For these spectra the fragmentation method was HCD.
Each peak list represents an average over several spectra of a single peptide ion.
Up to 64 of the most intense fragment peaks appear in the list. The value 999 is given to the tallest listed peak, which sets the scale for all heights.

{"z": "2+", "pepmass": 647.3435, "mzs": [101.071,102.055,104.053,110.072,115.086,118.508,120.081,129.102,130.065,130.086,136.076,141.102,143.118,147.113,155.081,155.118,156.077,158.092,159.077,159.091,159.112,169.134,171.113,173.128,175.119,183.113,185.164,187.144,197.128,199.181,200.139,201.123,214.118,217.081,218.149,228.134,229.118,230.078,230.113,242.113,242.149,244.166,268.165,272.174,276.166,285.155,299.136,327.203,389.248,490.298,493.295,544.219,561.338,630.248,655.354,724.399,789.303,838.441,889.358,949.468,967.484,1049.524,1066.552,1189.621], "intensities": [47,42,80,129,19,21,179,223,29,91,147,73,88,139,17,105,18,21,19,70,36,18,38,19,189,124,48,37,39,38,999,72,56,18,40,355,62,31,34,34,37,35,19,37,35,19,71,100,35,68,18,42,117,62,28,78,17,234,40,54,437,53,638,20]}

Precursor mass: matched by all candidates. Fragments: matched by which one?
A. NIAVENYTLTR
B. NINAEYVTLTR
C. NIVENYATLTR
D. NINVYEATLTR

Candidate C, NIVENYATLTR. Series b and y, matched ions: 6 for A, 6 for B, 11 for C and 7 for D.

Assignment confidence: 99%
Interpreted peaks: 200.14 [a2], 1066.55 [y9], 967.48 [y8], 228.13 [b2], 838.44 [y7], 175.12 [y1], 136.08 [Imm-Y], 561.34 [y5], 327.20 [b3], 724.40 [y6], 201.12 [internal VE-CO], 490.30 [y4], 229.12 [internal VE], 949.47 [y8-H2O], 1049.52 [y9-NH3], 102.06 [Imm-E], 276.17 [y2], 389.25 [y3], 158.09 [y1-NH3]